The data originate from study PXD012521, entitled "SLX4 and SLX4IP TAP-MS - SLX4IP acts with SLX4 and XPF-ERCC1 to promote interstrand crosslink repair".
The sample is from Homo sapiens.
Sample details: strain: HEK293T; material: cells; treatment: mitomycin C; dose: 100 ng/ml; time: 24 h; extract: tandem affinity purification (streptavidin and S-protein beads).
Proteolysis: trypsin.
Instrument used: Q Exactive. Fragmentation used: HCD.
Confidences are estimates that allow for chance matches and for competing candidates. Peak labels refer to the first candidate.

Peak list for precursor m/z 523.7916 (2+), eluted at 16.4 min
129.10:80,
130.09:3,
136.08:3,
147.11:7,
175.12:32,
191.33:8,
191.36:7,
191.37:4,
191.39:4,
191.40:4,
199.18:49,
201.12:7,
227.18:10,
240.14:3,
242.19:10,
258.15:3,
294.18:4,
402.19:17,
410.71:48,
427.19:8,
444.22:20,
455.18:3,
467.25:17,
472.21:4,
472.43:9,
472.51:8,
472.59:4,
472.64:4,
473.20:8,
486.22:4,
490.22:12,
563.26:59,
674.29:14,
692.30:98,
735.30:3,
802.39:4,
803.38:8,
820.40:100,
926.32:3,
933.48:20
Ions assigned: 175.12: y1+ | 199.18: a2+ | 227.18: b2+ | 240.14: int KE-H2O | 242.19: int LK | 258.15: int KE | 402.19: y6-NH3++ | 410.71: y6++ | 467.25: y7++ | 563.26: y4+ | 692.30: y5+ | 802.39: y6-H2O+ | 803.38: y6-NH3+ | 820.40: y6+ | 933.48: y7+
Best match: ILKEGW(+15.99)ER, probability 70%